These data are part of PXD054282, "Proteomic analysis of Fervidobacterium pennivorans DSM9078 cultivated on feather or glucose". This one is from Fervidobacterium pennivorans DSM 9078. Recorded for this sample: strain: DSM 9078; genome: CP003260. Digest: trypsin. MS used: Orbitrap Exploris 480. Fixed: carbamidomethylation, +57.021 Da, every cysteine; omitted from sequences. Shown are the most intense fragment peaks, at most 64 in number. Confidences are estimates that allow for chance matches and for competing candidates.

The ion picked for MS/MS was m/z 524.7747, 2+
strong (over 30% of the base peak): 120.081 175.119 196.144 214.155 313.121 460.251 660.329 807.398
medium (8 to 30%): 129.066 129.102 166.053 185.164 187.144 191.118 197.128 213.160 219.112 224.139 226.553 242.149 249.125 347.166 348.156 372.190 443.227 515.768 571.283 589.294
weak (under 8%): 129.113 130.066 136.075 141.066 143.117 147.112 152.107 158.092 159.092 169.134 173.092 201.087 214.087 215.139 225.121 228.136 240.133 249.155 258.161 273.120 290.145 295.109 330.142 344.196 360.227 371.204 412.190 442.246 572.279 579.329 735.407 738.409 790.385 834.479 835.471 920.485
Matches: {"QIFAELGDR": "confident"}
Precursor mass error: -0.1 ppm | Taxon: Fervidobacterium pennivorans | Observed mass: 1047.535 Da | Residues the ladder does not order: none
Explained peaks: y1 (175.119); y2 (290.145); y3 (347.166); y6 (660.329); y7 (807.398); y8 (920.485); b2 (242.149); b4 (460.251); b5 (589.294); y1-17 (158.092); y2-17 (273.120); y3-17 (330.142); b2-18 (224.139); b2-17 (225.121); b3-18 (371.204); b3-17 (372.190); b4-18 (442.246); b4-17 (443.227); b5-18 (571.283); a2 (214.155); prec-18(2+) (515.768); int. AE-28 (173.092); int. FA-28 (191.118); int. AE (201.087); int. FA (219.112); int. FAE (348.156); immonium F (120.081); immonium R (129.113)